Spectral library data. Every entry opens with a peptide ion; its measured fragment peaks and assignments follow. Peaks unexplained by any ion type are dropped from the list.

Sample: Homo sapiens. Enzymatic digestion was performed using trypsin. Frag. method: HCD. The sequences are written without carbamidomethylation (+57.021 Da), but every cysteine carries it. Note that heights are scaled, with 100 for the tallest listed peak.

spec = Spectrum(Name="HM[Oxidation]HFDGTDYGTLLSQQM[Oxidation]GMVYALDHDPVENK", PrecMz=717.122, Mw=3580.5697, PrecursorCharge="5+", mz=[110.071, 120.081, 129.102, 136.076, 147.113, 216.098, 261.156, 334.176, 342.633, 390.200, 479.180, 560.711, 586.321, 589.222, 630.740, 639.746, 650.813, 687.283, 696.287, 700.343, 701.340, 794.377, 838.405, 867.894, 868.399, 923.413, 953.434, 957.353, 1066.518, 1137.552, 1260.477, 1300.619], intensity=[16, 13, 21, 59, 10, 18, 27, 12, 9, 10, 51, 21, 61, 42, 100, 54, 13, 20, 19, 9, 11, 23, 14, 9, 12, 12, 16, 23, 12, 17, 11, 22], annotation=["immonium H", "immonium F", "y1-H2O", "immonium Y", "y1", "internal SQ", "y2", "internal VYA", "b5²⁺", "y3", "b8²⁺", "b9²⁺", "y5", "b10²⁺", "b11-H2O²⁺", "b11²⁺", "y11²⁺", "b12-H2O²⁺", "b12²⁺", "y12²⁺", "y6", "y14²⁺", "y7", "y15²⁺", "y15²⁺+i", "y16-NH3²⁺", "y8", "b8", "y9", "y10", "b11-H2O", "y11"])
Match probability: 0.90
Other possibilities: HM[Oxidation]HFDGTDYGTLLSQQMGM[Oxidation]VYALDHDPVENK (0.05)